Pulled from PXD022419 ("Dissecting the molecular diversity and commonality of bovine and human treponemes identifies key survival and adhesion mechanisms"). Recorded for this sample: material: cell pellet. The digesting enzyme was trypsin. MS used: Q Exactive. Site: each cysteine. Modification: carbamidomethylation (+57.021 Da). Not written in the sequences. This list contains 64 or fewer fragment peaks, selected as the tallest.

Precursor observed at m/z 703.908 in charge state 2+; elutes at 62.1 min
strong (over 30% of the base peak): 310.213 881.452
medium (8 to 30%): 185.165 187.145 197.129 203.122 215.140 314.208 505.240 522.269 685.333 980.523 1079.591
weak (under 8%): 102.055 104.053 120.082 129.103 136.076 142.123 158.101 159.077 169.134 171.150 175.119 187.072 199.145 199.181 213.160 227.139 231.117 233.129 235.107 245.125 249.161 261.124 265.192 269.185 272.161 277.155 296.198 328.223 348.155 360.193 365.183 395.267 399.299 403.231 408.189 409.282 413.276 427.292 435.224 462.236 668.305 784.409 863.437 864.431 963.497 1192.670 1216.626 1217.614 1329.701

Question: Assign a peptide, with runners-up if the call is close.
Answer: ITLVVPVYPYSR
Estimated confidence: confident

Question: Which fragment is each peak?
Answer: 881.45 -> y7 | 310.21 -> b3-18 | 197.13 -> b2-18 | 980.52 -> y8 | 215.14 -> b2 | 314.21 -> int TLV | 1079.59 -> y9 | 505.24 -> y4-17 | 522.27 -> y4 | 685.33 -> y5 | 185.17 -> int LV-28 | 187.15 -> a2 | 328.22 -> b3 | 213.16 -> int LV | 136.08 -> Y immonium | 427.29 -> b4 | 399.30 -> a4 | 296.20 -> int VVP | 864.43 -> y7-17 | 175.12 -> y1 | 261.12 -> int YP | 668.31 -> y5-17 | 1192.67 -> y10 | 360.19 -> int PVY | 233.13 -> int YP-28 | 413.28 -> int TLVV | 863.44 -> y7-18 | 199.15 -> int VV | 409.28 -> b4-18 | 171.15 -> int VV-28 | 245.13 -> y2-17 | 395.27 -> int VVPV | 348.16 -> int PYS | 408.19 -> y3-17 | 963.50 -> y8-17